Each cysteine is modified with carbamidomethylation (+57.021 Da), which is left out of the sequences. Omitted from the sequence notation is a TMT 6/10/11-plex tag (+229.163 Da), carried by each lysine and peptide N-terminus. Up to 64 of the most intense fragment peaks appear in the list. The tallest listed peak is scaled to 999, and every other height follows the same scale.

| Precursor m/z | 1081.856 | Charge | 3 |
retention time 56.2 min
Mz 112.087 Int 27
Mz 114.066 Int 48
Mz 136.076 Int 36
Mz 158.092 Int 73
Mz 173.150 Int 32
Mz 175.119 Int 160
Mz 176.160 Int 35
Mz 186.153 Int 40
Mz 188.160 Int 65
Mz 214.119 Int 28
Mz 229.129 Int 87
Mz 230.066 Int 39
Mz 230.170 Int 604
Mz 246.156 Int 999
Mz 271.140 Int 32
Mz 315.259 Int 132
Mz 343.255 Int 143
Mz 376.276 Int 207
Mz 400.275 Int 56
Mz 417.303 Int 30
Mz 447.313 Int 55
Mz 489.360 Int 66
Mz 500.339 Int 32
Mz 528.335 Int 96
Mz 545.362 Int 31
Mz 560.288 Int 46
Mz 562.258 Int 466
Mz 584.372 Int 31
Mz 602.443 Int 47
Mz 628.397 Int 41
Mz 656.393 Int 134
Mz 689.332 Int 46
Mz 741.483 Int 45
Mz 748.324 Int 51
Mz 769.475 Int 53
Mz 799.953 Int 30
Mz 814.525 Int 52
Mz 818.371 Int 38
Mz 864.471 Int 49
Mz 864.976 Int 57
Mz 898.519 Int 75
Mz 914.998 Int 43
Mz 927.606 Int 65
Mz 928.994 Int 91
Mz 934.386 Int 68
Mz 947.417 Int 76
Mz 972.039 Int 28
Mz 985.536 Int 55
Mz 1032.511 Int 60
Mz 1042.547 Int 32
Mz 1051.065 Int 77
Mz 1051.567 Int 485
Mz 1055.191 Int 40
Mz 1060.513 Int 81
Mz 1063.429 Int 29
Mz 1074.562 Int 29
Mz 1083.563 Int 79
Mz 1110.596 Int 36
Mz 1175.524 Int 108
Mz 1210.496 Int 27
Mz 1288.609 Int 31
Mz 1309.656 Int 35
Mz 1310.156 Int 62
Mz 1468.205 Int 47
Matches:
* IGQQIEM(+15.99)EMKEELFEGEADGSGDAR	fair, 65%
* IGQQIEMEM(+15.99)KEELFEGEADGSGDAR	speculative, 35%
The peaks do not settle the modification site.
Explained peaks (best match):
246.156: y2
230.170: cleaved tag
562.258: y6
175.119: y1
343.255: b1
656.393: b4
315.259: a1
528.335: b3
229.129: y2-17
898.519: b6
158.092: y1-17
934.386: y10
400.275: b2
769.475: b5
748.324: y8
741.483: a5
628.397: a4
1110.596: b8-64
500.339: a3
1288.609: b9-17
1063.429: y11
112.087: R-17 immonium
1210.496: y12

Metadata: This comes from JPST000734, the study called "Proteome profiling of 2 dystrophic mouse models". This one is from Mus musculus. Conditions of this sample: strain: C57BL/6 background; material: tibialis anterior muscle; health: mixed: healthy and Duchenne muscular dystrophy models; time: 80 weeks of age; multiplexed genotypes: wild type, mdx, mdx52 (3 mice each); fraction: IEF fraction 15. The protease used was trypsin. Instrument used: Q Exactive. Fragmentation used: HCD.